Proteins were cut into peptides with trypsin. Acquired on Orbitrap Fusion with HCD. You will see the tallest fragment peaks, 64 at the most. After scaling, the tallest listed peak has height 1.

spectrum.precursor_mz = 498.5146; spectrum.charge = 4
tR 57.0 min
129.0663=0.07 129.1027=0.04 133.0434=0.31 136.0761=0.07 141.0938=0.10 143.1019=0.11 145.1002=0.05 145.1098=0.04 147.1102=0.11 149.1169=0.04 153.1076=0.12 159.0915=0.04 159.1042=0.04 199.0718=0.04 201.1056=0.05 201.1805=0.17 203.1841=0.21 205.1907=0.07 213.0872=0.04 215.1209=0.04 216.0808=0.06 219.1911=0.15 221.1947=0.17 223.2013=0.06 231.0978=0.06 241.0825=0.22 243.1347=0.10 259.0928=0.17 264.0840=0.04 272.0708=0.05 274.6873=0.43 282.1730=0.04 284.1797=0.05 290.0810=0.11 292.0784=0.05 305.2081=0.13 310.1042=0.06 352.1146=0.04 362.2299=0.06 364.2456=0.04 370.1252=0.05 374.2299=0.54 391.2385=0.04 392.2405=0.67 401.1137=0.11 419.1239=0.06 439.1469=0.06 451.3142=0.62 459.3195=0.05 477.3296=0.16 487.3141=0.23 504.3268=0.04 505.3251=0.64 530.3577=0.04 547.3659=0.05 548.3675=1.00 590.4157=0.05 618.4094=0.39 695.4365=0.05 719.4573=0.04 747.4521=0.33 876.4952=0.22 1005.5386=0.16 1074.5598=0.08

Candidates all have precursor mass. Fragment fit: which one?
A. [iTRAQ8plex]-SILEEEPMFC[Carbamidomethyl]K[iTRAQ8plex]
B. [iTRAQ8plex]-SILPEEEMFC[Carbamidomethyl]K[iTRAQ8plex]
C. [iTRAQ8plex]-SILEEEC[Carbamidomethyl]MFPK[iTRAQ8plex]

Option: C; peptide: [iTRAQ8plex]-SILEEEC[Carbamidomethyl]MFPK[iTRAQ8plex]. Matched ions (b and y): 7 for A, 4 for B and 10 for C.

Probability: 99%
Fragment annotation: 548.37 y2 | 392.24 b1 | 505.33 b2 | 451.31 y1 | 274.69 y2++ | 618.41 b3 | 747.45 b4 | 133.04 imm. C(cam) | 487.31 b2-H2O | 241.08 internal-EE-H2O | 876.50 b5 | 259.09 internal-EE | 477.33 a2 | 1005.54 b6 | 305.21 whole tag | 290.08 internal-EC[Carbamidomethyl] | 243.13 internal-LE | 419.12 internal-EEC[Carbamidomethyl] | 439.15 internal-C[Carbamidomethyl]MF | 231.10 internal-EE-CO | 695.44 y3 | 272.07 internal-EC[Carbamidomethyl]-H2O | 292.08 internal-C[Carbamidomethyl]M | 590.42 a3 | 264.08 internal-C[Carbamidomethyl]M-CO | 364.25 a1 | 719.46 a4 | 530.36 y2-H2O